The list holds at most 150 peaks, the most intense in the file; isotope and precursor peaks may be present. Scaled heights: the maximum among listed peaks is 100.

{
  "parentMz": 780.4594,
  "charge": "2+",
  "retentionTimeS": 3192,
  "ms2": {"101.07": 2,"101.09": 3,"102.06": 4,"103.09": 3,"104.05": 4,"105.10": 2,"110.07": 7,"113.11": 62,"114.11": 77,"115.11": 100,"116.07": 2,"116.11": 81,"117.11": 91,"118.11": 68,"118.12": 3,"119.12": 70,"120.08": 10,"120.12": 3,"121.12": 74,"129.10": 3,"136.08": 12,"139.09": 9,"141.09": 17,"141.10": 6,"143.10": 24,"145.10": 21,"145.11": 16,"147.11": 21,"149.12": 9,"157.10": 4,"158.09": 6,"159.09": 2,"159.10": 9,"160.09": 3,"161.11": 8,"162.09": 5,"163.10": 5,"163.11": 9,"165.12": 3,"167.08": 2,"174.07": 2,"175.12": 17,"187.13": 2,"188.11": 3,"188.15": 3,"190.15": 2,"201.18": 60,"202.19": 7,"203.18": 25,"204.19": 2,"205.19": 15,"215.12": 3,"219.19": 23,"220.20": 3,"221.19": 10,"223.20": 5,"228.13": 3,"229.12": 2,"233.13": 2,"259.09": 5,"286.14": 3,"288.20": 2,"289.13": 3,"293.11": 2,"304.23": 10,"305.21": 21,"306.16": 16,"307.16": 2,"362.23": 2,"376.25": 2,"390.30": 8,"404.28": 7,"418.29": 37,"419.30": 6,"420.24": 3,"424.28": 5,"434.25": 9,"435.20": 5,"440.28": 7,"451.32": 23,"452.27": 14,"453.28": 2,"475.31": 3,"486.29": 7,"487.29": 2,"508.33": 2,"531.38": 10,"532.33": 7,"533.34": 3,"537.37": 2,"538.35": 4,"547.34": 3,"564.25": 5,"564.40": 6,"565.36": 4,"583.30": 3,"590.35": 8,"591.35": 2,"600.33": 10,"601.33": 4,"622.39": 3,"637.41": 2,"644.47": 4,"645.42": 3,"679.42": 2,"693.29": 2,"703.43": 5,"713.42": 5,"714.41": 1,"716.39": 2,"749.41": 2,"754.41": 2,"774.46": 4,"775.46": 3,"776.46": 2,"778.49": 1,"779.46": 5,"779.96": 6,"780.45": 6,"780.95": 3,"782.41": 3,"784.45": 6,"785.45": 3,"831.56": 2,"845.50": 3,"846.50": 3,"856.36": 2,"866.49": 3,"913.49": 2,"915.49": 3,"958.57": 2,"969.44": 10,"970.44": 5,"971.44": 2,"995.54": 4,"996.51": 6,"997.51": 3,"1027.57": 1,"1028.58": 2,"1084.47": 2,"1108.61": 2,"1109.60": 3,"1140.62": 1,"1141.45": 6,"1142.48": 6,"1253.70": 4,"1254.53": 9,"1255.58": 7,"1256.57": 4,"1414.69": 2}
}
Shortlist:
1) [+304.2054]-FLGC[+57.0215]VDIK[+304.2054] (prob. 90%)
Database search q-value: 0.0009; From protein: 26S proteasome non-ATPase regulatory subunit 13 (PSMD13, Q9UNM6); Position in protein: 179-186; Taxon: Homo sapiens; Order not fixed by the main ion series: none
Assignments:
tag reporter	113.11
tag reporter	114.11
tag reporter	115.11
tag reporter	116.11
tag reporter	117.11
tag reporter	118.11
tag reporter	118.12
tag reporter	119.12
tag reporter	120.12
tag reporter	121.12
cleaved tag	305.21
a1	424.28
y1	451.32
b1	452.27
a2	537.37
y2	564.40
b2	565.36
b3	622.39
y3	679.42
a4	754.41
y4	778.49
p^2	780.45
b4	782.41
y6	995.54
b6	996.51
b6 13C	997.51
y7	1108.61
b7	1109.60
Likely co-fragmented peptide: [+304.2054]-LGDLYEEEMR, 2+, precursor 779.89. Ions: y1 175.12, y2 306.16, y3 435.20, b2 475.31, b3 590.35, b4 703.43, b5 866.49

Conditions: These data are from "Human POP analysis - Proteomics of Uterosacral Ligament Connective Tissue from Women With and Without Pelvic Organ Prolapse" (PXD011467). The sample was taken from Homo sapiens. The sample: material: uterosacral ligament connective tissue. The protease used was trypsin. Acquired on Q Exactive.